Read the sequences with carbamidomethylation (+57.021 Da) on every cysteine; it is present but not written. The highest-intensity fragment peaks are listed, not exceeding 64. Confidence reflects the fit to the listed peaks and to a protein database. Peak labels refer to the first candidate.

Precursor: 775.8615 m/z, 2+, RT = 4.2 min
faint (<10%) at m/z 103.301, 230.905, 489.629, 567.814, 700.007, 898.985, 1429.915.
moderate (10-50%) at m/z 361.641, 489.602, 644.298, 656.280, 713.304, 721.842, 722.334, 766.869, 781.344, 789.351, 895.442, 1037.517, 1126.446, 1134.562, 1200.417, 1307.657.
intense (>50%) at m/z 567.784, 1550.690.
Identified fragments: 895.442 y(8), 1037.517 y(10) +AA, 1134.562 y(11) +P, 567.784 y(11)²⁺, 656.280 b(7), 713.304 b(8) +G, 766.869 p-H2O²⁺
Ranking:
- DEATPAAGNHPDSLR (fairly high)
Elemental formula: C63H99N21O25; Backbone bonds with an ion: 4 of 14; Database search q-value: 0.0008; From protein: Torsin-1A-interacting protein 1 (Tor1aip1, Q921T2); Protein positions: 260-274

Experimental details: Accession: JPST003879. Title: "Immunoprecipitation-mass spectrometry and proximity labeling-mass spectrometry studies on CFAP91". This one is from Mus musculus. Experimental condition: method: nanoLC-MS/MS, timsTOF Pro. enzyme=trypsin.